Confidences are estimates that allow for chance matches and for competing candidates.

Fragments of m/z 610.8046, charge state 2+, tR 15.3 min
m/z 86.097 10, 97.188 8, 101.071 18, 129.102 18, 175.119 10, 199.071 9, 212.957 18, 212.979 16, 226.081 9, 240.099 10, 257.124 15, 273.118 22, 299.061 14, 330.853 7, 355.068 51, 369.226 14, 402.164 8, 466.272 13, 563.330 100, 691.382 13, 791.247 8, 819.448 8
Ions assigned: 101.071 Imm-Q, 175.119 y1, 199.071 b2-H2O, 257.124 int(QQ), 273.118 int(SGQ), 369.226 y3, 402.164 b4, 466.272 y4, 563.330 y5, 691.382 y6, 819.448 y7
Sequences that fit:
1. (ac)-SSGQQQPPPPR 99%
PTMs: acetylation on the N-terminus
Monoisotopic mass: 1219.5945 Da
Precursor error: +0.1 ppm
Protein: Actin nucleation-promoting factor WASL (WASL, Q95107)
Species: Bos taurus
Order taken from the database: S1-Q4

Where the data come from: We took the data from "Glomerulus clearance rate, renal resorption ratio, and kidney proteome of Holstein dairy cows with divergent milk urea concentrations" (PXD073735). Sample source (organism): Bos taurus. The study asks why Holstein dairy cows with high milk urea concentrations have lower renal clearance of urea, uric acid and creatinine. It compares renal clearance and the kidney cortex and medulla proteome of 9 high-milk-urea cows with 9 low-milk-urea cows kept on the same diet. Sample conditions: strain: German Holstein; material: kidney cortex and medulla; medium: total mixed ration, 15% crude protein. Protein digestion was performed with trypsin. Run on Q Exactive HF.